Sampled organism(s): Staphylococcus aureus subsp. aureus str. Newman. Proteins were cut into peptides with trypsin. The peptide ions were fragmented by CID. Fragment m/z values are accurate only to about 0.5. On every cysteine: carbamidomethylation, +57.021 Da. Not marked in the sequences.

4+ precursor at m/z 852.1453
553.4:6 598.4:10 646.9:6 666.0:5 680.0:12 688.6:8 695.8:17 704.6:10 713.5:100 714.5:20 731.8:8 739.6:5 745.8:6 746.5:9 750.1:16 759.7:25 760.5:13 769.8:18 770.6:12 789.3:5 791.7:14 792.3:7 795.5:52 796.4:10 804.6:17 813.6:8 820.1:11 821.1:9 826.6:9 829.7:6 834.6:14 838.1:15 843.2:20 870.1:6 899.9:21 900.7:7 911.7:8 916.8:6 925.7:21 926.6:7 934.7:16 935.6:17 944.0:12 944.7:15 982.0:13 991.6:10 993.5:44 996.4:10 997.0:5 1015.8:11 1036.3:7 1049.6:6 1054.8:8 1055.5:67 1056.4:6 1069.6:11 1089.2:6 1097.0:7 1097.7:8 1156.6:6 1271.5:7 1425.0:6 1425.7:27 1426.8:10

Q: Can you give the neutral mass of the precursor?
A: Applying (m/z − 1.00728) × 4 yields 3404.552 Da.

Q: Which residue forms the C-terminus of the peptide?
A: Lysine (K).

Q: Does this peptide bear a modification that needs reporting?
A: Yes. The peptide carries the following: a heavy SILAC label on K28.

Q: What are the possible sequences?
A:
- EIGEFSEHHFYCAIFIPSTEDHAYQLEK[Label:13C(6)15N(2)]: secure

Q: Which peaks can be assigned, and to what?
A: {"713.5": "y12^2", "792.3": "b7", "795.5": "b13-H2O^2", "804.6": "b13^2", "826.6": "y20^3", "834.6": "y14-H2O^2", "899.9": "y15^2", "925.7": "b15-H2O^2", "934.7": "b15^2", "935.6": "y16^2", "982.0": "b16-H2O^2", "993.5": "y24^3", "1015.8": "y17^2", "1055.5": "y26^3", "1097.0": "y18^2", "1425.7": "y12", "1426.8": "y12 M+1"}

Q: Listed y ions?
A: y12, y15, y16, y17, y18, y20, y24 and y26.

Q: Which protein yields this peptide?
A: Signal transduction protein TRAP (traP, Q7A2Q4), residues 58 to 85.